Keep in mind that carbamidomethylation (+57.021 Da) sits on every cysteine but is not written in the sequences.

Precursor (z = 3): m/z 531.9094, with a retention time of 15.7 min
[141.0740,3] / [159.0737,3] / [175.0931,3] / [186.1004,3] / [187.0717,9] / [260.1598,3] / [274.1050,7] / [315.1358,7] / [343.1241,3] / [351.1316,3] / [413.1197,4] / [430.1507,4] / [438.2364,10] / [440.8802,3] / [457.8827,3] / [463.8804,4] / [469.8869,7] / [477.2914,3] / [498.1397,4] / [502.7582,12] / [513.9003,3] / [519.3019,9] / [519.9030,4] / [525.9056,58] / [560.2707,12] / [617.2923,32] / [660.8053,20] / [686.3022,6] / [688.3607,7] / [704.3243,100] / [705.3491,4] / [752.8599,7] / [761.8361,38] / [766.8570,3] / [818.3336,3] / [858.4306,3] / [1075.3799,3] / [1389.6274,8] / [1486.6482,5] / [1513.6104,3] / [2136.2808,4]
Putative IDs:
* ADSSNDEAVADTSRR [99%]
Modifications: none; Chemical formula: C60H100N22O29; Calculated monoisotopic mass: 1592.7027 Da; Precursor mass error: +2.3 ppm; Cleavages seen: 8 of 14; Taxon: Mus musculus; Precursor neutral mass: 1592.706 Da; Order taken from the database: A8-D11, T12-R15
Labelled peaks:
[141.0740,3] <none> / [159.0737,3] <a2> / [175.0931,3] <none> / [186.1004,3] <none> / [187.0717,9] <b2> / [260.1598,3] <none> / [274.1050,7] <b3> / [315.1358,7] <none> / [343.1241,3] <b4-H2O> / [351.1316,3] <none> / [413.1197,4] <none> / [430.1507,4] <none> / [438.2364,10] <y8++> / [440.8802,3] <none> / [457.8827,3] <none> / [463.8804,4] <none> / [469.8869,7] <y13+++> / [477.2914,3] <none> / [498.1397,4] <none> / [502.7582,12] <y9++> / [513.9003,3] <none> / [519.3019,9] <y4> / [519.9030,4] <none> / [525.9056,58] <precursor-H2O+++> / [560.2707,12] <y10++> / [617.2923,32] <y11++> / [660.8053,20] <y12++> / [686.3022,6] <none> / [688.3607,7] <none> / [704.3243,100] <y13++> / [705.3491,4] <none> / [752.8599,7] <none> / [761.8361,38] <y14++> / [766.8570,3] <none> / [818.3336,3] <none> / [858.4306,3] <none> / [1075.3799,3] <none> / [1389.6274,8] <y13-H2O> / [1486.6482,5] <none> / [1513.6104,3] <none> / [2136.2808,4] <none>

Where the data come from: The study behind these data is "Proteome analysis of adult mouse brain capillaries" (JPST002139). The sample was obtained from Mus musculus. Conditions of this sample: time: adult. The peptides come from proteins digested with trypsin. MS/MS acquired on TripleTOF 5600.